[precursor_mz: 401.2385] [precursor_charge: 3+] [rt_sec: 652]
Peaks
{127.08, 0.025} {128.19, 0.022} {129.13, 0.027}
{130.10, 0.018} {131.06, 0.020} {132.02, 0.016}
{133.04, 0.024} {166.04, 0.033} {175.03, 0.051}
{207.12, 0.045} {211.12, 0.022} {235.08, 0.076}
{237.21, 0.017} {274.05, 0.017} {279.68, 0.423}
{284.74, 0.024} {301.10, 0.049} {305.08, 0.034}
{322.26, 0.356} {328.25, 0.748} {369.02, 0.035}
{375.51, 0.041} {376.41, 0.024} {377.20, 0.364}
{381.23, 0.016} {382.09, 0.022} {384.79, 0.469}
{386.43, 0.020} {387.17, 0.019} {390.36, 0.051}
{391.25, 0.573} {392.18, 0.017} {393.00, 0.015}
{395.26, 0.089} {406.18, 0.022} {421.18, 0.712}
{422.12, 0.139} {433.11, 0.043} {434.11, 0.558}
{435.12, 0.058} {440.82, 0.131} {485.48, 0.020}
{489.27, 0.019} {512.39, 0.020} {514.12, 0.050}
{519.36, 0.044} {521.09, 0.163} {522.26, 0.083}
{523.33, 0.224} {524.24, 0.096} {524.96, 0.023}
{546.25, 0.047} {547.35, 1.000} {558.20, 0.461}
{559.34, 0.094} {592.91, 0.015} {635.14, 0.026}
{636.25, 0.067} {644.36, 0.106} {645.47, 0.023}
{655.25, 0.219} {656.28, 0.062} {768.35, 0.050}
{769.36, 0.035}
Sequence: [iTRAQ8plex]-ELPHVFR
ID confidence: 99%
Mods: an iTRAQ 8-plex tag on the N-terminus; Formula: C49[13C]7H88N15[15N]O13; Explained intensity: 76%; Backbone bonds with an ion: 6 of 6; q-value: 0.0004; Source protein: 60S ribosome subunit biogenesis protein NIP7 (NIP7, Q08962); Position in protein: 32-38
Peak labels:
m/z 175.03: y1
m/z 279.68: y4++
m/z 305.08: y2-NH3
m/z 322.26: y2
m/z 328.25: y5++
m/z 384.79: y6++
m/z 391.25: b4++
m/z 395.26: p-H2O+++
m/z 406.18: a1
m/z 421.18: y3
m/z 422.12: y3 isotope
m/z 434.11: b1
m/z 435.12: b1 isotope
m/z 440.82: b5++
m/z 519.36: a2
m/z 547.35: b2
m/z 558.20: y4
m/z 559.34: y4 isotope
m/z 644.36: b3
m/z 645.47: b3 isotope
m/z 655.25: y5
m/z 656.28: y5 isotope
m/z 768.35: y6

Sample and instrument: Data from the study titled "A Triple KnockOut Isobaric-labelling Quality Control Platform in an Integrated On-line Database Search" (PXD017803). The biological source of the sample is Saccharomyces cerevisiae. The study presents a quality control platform for isobaric-tag (TMTpro) quantification built on a Triple Knock-Out yeast digest standard, in which knockout channels reveal ratio compression from ion interference. Labelled standard digests are acquired with different acquisition methods to compare interference and instrument performance. Enzyme: trypsin. Fragmentation: CID. Expect fragment mass errors of up to 0.5 m/z.